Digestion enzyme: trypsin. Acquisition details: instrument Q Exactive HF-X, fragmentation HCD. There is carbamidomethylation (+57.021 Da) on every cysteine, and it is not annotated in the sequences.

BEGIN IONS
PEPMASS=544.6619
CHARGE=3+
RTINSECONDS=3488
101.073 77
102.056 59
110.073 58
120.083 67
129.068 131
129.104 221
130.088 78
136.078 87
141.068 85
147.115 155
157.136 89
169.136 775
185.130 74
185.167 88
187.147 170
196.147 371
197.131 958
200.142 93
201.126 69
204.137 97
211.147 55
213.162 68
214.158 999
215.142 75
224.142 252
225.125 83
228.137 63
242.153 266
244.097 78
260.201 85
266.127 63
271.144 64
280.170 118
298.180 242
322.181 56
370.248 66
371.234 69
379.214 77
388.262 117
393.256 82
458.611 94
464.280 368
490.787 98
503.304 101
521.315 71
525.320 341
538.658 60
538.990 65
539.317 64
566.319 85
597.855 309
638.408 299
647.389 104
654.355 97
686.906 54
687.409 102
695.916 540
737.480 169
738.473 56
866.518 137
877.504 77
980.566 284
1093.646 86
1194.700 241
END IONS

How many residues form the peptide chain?
A total of 14 residues.

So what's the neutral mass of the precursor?
Take the m/z, subtract 1.00728, multiply what remains by 3, and you get 1630.964 Da.

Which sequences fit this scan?
QLPVTINEVLHQLK [secure]

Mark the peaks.
a1: 101.073
imm. E: 102.056
imm. H: 110.073
y1-H2O: 129.104
y1-NH3: 130.088
y1: 147.115
internal-PV-CO: 169.136
internal-VL-CO: 185.167
internal-TI-CO: 187.147
internal-PV: 197.131
internal-IN-CO: 200.142
internal-VT: 201.126
internal-LP: 211.147
internal-VL: 213.162
a2: 214.158
internal-TI: 215.142
b2-H2O: 224.142
b2-NH3: 225.125
internal-IN: 228.137
b2: 242.153
internal-NE: 244.097
y2: 260.201
internal-HQ: 266.127
internal-PVT-H2O: 280.170
internal-PVT: 298.180
b3-NH3: 322.181
y3-H2O: 370.248
y3-NH3: 371.234
internal-LHQ: 379.214
y3: 388.262
y12³⁺: 464.280
y8²⁺: 490.787
b5-H2O: 521.315
y4: 525.320
prec-H2O³⁺: 538.658
prec-NH3³⁺: 538.990
y10²⁺: 597.855
y5: 638.408
y11²⁺: 647.389
internal-PVTINE: 654.355
y12-H2O²⁺: 686.906
y12-NH3²⁺: 687.409
y12²⁺: 695.916
y6: 737.480
y7: 866.518
y8: 980.566
y9: 1093.646
y10: 1194.700